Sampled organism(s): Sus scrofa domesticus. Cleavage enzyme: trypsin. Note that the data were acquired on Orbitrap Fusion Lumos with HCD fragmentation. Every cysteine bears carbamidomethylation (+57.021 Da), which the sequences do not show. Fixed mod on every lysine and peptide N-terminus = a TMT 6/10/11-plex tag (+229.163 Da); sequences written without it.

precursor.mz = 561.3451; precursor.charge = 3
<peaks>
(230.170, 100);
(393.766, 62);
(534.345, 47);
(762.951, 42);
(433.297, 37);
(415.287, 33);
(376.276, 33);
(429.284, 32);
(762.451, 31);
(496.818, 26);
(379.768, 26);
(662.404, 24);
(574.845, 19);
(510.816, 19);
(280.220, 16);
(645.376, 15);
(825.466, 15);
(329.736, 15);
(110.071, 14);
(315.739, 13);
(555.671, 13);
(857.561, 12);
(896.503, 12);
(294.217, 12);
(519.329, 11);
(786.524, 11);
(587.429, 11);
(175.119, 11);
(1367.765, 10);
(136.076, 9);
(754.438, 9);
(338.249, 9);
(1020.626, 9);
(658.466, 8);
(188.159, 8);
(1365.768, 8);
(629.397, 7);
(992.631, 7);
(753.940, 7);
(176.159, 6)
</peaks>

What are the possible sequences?
KAQAYQTGK
Conf.: confident, 99%

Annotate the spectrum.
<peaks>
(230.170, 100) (cleaved tag);
(393.766, 62) (b3^2+);
(534.345, 47) (y3);
(762.951, 42) (?);
(433.297, 37) (y2);
(415.287, 33) (y2-H2O);
(376.276, 33) (y1);
(429.284, 32) (b4^2+);
(762.451, 31) (?);
(496.818, 26) (?);
(379.768, 26) (?);
(662.404, 24) (y4);
(574.845, 19) (b6^2+);
(510.816, 19) (b5^2+);
(280.220, 16) (?);
(645.376, 15) (y4-NH3);
(825.466, 15) (y5);
(329.736, 15) (b2^2+);
(110.071, 14) (?);
(315.739, 13) (?);
(555.671, 13) (precursor-NH3^3+);
(857.561, 12) (b4);
(896.503, 12) (y6);
(294.217, 12) (b1^2+);
(519.329, 11) (?);
(786.524, 11) (b3);
(587.429, 11) (b1);
(175.119, 11) (?);
(1367.765, 10) (?);
(136.076, 9) (Y immonium);
(754.438, 9) (?);
(338.249, 9) (?);
(1020.626, 9) (b5);
(658.466, 8) (b2);
(188.159, 8) (?);
(1365.768, 8) (?);
(629.397, 7) (?);
(992.631, 7) (a5);
(753.940, 7) (?);
(176.159, 6) (?)
</peaks>

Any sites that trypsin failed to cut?
The enzyme failed to cut after K1, giving a count of 1.

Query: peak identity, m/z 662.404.
m/z 662.404 is identified as y4, representing the last 4 residues (QTGK), charge 1+.

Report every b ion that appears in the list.
b1, b2, b3, b4, b5 and b6.